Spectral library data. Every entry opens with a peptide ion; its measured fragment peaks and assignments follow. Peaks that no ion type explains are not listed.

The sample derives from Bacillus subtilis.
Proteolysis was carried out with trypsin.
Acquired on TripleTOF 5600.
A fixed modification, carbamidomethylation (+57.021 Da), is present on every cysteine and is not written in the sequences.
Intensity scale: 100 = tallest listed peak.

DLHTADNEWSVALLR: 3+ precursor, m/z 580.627
86.0938 : 23.4 "imm L/I"
288.2028 : 15.8 "y2"
348.1726 : 14.6 "b3-H2O"
366.1718 : 29.3 "b3"
384.2590 : 12.5 "y3-NH3"
401.2794 : 22.4 "y3"
449.2087 : 13.7 "b4-H2O"
455.3003 : 12.8 "y4-NH3"
472.3172 : 56.5 "y4"
520.2444 : 12.1 "b5-H2O"
538.2595 : 13.4 "b5"
571.3883 : 34.0 "y5"
658.4221 : 100.0 "y6"
767.3370 : 19.4 "b7"
844.5049 : 17.0 "y7"
878.3565 : 14.6 "b8-H2O"
How sure: very strong, 99%